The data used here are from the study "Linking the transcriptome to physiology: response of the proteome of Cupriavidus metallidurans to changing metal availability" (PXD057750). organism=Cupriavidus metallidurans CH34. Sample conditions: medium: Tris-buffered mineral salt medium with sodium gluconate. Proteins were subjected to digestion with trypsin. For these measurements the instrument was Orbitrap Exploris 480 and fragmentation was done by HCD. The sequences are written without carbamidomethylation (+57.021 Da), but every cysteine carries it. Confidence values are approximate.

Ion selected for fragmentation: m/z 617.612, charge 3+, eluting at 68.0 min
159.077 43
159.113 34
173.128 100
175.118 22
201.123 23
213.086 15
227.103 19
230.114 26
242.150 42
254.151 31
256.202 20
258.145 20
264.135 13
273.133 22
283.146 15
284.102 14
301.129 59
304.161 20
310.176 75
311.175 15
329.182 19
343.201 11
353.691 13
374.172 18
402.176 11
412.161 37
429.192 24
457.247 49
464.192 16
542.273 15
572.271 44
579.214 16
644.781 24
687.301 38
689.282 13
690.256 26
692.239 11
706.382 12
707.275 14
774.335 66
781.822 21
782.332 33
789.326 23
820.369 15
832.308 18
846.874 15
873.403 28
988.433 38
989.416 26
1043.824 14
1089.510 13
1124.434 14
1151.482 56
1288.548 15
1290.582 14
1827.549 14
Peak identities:
159.08: b2
254.15: b3-H2O
310.18: y2
311.18: int(SIQ-H2O)
329.18: int(SIQ)
429.19: int(QYH)
457.25: y3
464.19: int(YHY)
542.27: int(IQYH)
572.27: y4
644.78: y10^2
687.30: y5
689.28: b12-NH3^2
774.34: y6
781.82: y12-NH3^2
846.87: y13^2
873.40: y7
988.43: y8
1151.48: y9
1288.55: y10
Possible sequences:
  ASIQYHYDVSN(deam)DFYK (prob. 99%)
Elemental formula: C85H115N19O28 | Calculated monoisotopic mass: 1849.8159 Da | Intensity explained: 44% | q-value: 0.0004 | Protein match: Cyclopropane-fatty-acyl-phospholipid synthase (cfa, Q1LK06) | Residues: 120-134 | Organism: Cupriavidus metallidurans | Precursor neutral mass: 1849.814 Da | Residues the ladder does not order: A1-S2, I3-Y5, Y14-K15